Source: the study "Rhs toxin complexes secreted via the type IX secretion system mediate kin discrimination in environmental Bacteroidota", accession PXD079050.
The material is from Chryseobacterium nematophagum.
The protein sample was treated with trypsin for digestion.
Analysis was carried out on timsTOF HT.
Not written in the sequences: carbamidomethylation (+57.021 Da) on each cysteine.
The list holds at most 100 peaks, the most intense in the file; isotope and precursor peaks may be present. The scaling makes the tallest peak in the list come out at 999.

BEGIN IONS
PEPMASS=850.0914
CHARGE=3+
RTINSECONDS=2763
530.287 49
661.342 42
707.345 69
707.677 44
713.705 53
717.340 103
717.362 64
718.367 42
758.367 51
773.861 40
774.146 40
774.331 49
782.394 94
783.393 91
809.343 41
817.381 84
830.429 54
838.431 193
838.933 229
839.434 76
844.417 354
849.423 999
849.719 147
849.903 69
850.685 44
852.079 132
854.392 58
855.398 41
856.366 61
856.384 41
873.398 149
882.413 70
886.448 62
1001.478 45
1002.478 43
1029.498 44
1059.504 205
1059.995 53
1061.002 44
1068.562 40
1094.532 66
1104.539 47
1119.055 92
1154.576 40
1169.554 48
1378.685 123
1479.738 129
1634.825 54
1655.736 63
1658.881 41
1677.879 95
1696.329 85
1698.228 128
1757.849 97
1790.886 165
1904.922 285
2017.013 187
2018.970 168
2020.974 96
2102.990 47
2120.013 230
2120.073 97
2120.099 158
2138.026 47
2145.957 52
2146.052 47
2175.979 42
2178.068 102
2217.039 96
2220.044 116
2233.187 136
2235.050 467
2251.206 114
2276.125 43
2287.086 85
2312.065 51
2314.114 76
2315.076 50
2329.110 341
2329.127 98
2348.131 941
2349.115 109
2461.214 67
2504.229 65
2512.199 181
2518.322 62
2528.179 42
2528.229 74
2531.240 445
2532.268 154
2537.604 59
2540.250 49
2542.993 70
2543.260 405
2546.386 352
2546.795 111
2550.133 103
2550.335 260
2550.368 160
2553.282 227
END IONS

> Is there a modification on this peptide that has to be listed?
Yes. Mods: deamidation on N8.

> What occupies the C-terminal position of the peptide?
Arginine, symbol R.

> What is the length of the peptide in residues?
It has 23 residues.

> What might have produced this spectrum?
SLLDTNNN(deam)PVTGNLTYLGHAYNR [very likely, 95%]

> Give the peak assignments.
- 2348.131: y21
- 2235.050: y20
- 844.417: precursor-NH3+++
- 1904.922: y17
- 2120.013: y19
- 838.933: y15++ isotope
- 838.431: y15++
- 2018.970: y18
- 1790.886: y16
- 873.398: b8
- 1479.738: y13
- 1378.685: y12
- 2349.115: y21 isotope
- 717.340: y6
- 2217.039: y20-H2O
- 839.434: y15++ 2nd isotope
- 2461.214: y22
- 1094.532: y9
- 856.366: b8-NH3
- 830.429: y7
- 758.367: b7
- 530.287: b5
- 2102.990: y19-NH3
- 1001.478: y18-NH3++
- 661.342: y11++

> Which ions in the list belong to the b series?
b5, b7 and b8.